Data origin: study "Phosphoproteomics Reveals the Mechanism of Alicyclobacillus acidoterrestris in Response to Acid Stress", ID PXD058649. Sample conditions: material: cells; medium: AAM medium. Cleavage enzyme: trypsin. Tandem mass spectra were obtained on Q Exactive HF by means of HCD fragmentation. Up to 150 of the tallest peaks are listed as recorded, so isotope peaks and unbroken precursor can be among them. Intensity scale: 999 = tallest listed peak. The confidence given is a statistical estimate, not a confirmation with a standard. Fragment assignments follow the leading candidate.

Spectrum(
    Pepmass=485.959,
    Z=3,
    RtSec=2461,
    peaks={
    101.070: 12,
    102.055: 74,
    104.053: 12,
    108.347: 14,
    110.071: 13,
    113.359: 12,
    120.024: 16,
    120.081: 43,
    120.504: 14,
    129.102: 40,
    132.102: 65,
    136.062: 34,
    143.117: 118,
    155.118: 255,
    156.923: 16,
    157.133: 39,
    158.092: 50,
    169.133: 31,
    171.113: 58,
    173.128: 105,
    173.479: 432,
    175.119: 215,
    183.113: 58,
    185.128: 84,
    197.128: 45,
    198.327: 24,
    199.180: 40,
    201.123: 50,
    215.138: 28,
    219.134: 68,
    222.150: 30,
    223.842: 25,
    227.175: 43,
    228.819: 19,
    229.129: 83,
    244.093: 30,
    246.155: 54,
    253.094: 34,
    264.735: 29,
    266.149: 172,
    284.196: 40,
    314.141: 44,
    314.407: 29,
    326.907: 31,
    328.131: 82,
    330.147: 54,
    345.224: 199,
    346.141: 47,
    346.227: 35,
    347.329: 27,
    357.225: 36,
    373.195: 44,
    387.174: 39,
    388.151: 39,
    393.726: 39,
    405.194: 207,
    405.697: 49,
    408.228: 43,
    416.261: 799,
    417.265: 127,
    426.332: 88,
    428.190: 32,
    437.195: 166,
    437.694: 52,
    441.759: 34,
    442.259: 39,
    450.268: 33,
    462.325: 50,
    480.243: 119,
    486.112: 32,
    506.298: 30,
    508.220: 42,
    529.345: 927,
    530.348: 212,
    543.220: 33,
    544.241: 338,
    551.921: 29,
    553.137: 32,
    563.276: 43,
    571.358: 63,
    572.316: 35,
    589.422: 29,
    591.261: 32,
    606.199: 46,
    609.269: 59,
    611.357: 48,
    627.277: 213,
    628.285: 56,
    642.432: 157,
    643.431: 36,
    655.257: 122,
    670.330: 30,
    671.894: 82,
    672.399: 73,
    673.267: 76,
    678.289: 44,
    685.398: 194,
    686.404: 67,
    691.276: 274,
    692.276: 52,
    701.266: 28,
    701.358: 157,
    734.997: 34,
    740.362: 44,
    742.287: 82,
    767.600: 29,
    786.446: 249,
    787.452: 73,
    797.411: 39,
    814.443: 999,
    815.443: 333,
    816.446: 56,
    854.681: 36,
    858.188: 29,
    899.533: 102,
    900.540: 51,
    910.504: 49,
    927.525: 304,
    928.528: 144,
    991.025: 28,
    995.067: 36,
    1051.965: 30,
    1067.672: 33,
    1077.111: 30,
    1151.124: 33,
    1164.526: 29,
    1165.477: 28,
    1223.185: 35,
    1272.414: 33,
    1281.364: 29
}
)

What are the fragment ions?
y1 +R = 175.119, y2 +A = 246.155, y3 +V = 345.224, y4 +A = 416.261, y5 +L = 529.345, y6 +L = 642.432, y12(2+) = 671.894, b2 +IS = 201.123, b3 +R = 357.225, b5 +IT = 571.358, b6 +N = 685.398, b7 +E = 814.443, b8 +L = 927.525, y1-NH3 = 158.092, y2-NH3 = 229.129, b2-H2O = 183.113, b7-NH3 = 797.411, b8-NH3 = 910.504, a2 = 173.128, a7 = 786.446, a8 = 899.533, int. AV-CO = 143.117, int. LA-CO = 157.133, int. AV = 171.113, int. LA = 185.128, int. IT-H2O = 197.128, int. LL-CO = 199.180, int. IT = 215.138, int. LL = 227.175, int. NE = 244.093, int. LAV = 284.196, Imm-E = 102.055, y3 iso1 = 346.227, y4 iso1 = 417.265, y5 iso1 = 530.348, y6 iso1 = 643.431, y12(2+) iso1 = 672.399, b6 iso1 = 686.404, a7 iso1 = 787.452, b7 iso1 = 815.443, b7 iso2 = 816.446, a8 iso1 = 900.540, b8 iso1 = 928.528

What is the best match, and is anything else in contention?
ISRITNELLAVAR
Probability correct: 99%

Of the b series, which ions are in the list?
b2, b3, b5, b6, b7 and b8.

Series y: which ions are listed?
y1, y2, y3, y4, y5, y6 and y12.

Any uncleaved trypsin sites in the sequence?
1, namely after R3.